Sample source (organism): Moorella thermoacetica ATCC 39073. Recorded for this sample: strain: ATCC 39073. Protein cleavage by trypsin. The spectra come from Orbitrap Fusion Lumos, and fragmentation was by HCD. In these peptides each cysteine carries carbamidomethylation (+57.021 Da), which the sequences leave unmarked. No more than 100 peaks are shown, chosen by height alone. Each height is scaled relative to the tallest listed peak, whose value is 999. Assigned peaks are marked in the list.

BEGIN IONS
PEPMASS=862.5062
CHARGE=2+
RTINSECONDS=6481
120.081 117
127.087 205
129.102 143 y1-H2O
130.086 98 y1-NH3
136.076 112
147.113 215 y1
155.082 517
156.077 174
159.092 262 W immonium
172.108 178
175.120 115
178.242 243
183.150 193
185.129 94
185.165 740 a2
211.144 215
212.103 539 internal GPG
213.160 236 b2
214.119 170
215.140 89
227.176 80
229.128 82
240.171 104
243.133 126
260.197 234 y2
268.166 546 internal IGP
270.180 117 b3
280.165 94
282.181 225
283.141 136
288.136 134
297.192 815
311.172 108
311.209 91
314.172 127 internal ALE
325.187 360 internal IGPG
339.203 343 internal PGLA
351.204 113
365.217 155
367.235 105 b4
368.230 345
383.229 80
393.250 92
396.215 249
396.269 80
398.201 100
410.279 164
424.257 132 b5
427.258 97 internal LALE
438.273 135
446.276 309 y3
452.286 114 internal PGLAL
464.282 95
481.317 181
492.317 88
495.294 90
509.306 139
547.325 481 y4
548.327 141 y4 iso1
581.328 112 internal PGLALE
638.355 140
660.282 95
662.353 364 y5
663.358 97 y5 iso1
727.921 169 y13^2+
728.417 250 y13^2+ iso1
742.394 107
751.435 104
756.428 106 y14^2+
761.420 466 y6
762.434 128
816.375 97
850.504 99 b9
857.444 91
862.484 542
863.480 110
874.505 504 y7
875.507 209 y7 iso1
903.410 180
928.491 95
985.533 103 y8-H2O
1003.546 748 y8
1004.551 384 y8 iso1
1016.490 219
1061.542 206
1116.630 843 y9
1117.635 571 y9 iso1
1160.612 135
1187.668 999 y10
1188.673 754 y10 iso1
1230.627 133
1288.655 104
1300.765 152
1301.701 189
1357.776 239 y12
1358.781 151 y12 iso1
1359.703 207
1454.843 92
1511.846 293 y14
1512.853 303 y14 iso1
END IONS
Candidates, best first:
1. VIGPGLALEIVDTWLK (very high, 99%)
Formula: C82H134N18O22; Calculated monoisotopic mass: 1722.9920 Da; Intensity explained: 58%; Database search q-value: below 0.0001; Order not fixed by the main ion series: V1-I2